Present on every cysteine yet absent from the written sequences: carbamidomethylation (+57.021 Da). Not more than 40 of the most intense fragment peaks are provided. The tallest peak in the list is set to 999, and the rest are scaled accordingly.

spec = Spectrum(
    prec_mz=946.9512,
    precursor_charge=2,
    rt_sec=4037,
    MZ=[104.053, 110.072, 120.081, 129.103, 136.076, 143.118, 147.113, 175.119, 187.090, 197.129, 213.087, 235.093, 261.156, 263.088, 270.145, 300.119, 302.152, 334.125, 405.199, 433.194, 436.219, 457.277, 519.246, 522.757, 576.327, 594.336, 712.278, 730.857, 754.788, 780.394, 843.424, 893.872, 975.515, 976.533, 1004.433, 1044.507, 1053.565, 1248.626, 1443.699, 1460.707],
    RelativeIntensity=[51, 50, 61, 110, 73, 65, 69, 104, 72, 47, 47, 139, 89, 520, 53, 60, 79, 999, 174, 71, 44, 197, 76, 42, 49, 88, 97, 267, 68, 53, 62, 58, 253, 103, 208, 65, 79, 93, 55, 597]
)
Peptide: MMAVPDSWPFHHPVNK
Estimated confidence: 99%
Mods: none
Monoisotopic mass: 1891.8862 Da
Bonds covered: 9 of 15
Precursor neutral mass: 1891.888 Da
Matched peaks:
147.113  y1
261.156  y2
457.277  y4
594.336  y5
975.515  y8
1248.626  y10
1460.707  y12
730.857  y12^2+
780.394  y13^2+
263.088  b2
334.125  b3
433.194  b4
129.103  y1-H2O
235.093  a2
405.199  a4
197.129  internal VP
213.087  internal PD
300.119  internal PDS
302.152  internal MAV
519.246  internal PFHH
104.053  immonium M
110.072  immonium H
120.081  immonium F

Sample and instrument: Species of origin: Homo sapiens. Conditions of this sample: material: bladder tissue; method: LC-MS/MS, Q Exactive HF. Protein digestion was performed with trypsin. The fragmentation method was HCD.